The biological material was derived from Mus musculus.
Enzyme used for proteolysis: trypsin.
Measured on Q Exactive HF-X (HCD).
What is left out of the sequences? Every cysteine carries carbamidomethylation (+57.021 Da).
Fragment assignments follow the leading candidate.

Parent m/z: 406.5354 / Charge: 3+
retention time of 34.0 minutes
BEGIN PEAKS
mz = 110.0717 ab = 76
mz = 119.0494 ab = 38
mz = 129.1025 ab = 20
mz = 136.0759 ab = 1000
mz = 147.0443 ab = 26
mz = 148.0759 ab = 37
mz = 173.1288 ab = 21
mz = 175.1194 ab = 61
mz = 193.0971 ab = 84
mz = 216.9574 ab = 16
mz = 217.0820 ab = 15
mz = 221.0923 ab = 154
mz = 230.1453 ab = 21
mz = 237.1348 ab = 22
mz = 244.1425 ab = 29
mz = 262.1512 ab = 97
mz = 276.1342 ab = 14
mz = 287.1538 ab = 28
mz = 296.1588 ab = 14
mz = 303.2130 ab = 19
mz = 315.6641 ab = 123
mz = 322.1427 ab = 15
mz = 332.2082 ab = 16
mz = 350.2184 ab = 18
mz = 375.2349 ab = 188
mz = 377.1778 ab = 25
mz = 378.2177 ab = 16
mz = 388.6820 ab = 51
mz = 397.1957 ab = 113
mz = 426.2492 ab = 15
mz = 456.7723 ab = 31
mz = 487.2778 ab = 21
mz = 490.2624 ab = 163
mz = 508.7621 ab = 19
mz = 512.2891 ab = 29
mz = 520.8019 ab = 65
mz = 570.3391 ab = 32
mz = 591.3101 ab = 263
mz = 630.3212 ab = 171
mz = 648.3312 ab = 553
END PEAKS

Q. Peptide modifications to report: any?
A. Yes, list deamidation on N8.

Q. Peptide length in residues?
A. Residue count: 10.

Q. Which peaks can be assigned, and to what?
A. y1 +R (175.1194); y2 +S (262.1512); y3 +N(+0.98) (377.1778); y4 +I (490.2624); y5 +T (591.3101); y5^2+ (296.1588); b2 +RS (244.1425); y5-H2O^2+ (287.1538); y7-H2O^2+ (397.1957); int(YG-CO) (193.0971); int(YG) (221.0923); int(GYT) (322.1427); imm(Y) (136.0759)

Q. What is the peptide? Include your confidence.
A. RSYGYTIN(+0.98)SR [secure]

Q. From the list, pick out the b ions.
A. b2.